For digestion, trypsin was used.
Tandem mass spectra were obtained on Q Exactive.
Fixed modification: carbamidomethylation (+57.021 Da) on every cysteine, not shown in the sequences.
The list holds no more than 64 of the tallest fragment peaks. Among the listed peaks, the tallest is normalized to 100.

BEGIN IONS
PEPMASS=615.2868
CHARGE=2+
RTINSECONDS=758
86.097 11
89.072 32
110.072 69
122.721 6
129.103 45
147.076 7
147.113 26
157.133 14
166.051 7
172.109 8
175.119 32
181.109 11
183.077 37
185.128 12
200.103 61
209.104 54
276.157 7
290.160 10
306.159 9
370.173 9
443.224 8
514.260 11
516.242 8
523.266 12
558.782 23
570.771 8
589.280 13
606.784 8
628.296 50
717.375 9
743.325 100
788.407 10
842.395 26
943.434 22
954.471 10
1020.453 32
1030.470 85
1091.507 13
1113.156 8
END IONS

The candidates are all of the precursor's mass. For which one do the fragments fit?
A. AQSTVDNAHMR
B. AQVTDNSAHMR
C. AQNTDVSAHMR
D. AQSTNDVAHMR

Candidate A, AQSTVDNAHMR. b and y ion matches: 10 for A, 6 for B, 6 for C and 8 for D.

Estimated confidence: firm, 99%
Explained peaks: immonium H at 110.072, a2 at 172.109, y1 at 175.119, internal AH-CO at 181.109, b2-NH3 at 183.077, b2 at 200.103, internal AH at 209.104, y2 at 306.159, b4-H2O at 370.173, y3 at 443.224, y4 at 514.260, y10-H2O++ at 570.771, precursor-NH3++ at 606.784, y5 at 628.296, y6 at 743.325, y7 at 842.395, y8 at 943.434, y9 at 1030.470